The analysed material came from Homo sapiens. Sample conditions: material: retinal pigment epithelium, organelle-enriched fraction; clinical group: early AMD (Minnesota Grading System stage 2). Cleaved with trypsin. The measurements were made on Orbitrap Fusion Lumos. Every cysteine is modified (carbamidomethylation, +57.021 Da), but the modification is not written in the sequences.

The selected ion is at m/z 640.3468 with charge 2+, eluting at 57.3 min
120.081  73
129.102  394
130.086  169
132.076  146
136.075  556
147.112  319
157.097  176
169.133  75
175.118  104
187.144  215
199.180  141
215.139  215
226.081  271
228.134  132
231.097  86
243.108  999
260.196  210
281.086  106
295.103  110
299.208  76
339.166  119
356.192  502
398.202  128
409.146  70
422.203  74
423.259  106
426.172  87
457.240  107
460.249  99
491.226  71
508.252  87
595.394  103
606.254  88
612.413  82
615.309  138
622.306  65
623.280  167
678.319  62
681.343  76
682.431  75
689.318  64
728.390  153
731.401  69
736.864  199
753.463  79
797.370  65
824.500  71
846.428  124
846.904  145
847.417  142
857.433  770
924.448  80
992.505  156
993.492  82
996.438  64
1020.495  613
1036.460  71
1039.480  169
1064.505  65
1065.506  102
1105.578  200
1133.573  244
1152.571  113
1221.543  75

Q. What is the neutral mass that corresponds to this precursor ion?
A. It comes to 1278.679 Da, via (m/z − 1.00728) × 2.

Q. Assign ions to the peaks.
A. 147.11 (y1), 260.20 (y2), 423.26 (y3), 615.31 (b5), 728.39 (b6), 857.43 (b7), 1020.50 (b8), 1133.57 (b9), 129.10 (y1-H2O), 130.09 (y1-NH3), 992.51 (a8), 1105.58 (a9), 136.08 (imm(Y))

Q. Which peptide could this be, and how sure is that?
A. TRDELIEYIK [99%]

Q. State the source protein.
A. Coiled-coil domain-containing protein 91 (CCDC91, Q7Z6B0), residues 392 to 401.